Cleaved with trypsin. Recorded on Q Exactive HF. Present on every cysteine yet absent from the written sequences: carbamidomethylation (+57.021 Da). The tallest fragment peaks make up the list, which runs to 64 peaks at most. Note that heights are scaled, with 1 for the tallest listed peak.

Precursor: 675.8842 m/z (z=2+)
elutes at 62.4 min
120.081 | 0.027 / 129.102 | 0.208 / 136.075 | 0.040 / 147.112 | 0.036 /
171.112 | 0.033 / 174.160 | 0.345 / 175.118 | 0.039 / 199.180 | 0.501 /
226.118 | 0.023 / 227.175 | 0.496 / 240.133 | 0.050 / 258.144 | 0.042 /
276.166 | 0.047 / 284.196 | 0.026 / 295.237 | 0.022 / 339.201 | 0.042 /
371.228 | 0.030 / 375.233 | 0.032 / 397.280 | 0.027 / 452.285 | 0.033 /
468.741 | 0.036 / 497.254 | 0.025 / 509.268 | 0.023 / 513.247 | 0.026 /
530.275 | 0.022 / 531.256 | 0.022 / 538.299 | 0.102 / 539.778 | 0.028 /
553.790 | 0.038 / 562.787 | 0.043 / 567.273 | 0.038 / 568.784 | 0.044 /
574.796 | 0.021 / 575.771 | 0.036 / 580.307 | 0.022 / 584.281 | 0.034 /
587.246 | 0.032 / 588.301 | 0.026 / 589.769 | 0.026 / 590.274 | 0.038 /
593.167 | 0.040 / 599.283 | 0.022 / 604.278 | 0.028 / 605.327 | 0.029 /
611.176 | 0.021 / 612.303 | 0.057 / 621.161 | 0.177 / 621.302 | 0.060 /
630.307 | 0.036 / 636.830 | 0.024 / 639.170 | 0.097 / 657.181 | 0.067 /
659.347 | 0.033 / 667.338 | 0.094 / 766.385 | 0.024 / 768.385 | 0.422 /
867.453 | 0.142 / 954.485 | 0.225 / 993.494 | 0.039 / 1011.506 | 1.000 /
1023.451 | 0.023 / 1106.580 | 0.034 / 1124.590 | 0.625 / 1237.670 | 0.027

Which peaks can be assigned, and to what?
m/z 1011.51: y9
m/z 1124.59: y10
m/z 199.18: a2
m/z 227.18: b2
m/z 768.39: y6
m/z 954.49: y8
m/z 867.45: y7
m/z 538.30: y4
m/z 667.34: y5
m/z 240.13: int. IGS-18
m/z 276.17: y2
m/z 258.14: int. IGS
m/z 136.08: immonium Y
m/z 175.12: y1
m/z 993.49: y9-18
m/z 553.79: y10-18^2
m/z 468.74: y8-18^2
m/z 1106.58: y10-18
m/z 171.11: int. IG
m/z 375.23: y3
m/z 371.23: int. LIGS
m/z 397.28: b4
m/z 1237.67: y11
m/z 284.20: int. LIG
m/z 497.25: y9-18^2

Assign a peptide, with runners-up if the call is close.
{"LLIGSVTEYVTR": "99%"}

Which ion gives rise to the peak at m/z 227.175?
The ion b2 gives the peak at m/z 227.175; it corresponds to the first 2 residues (LL), charge 1+.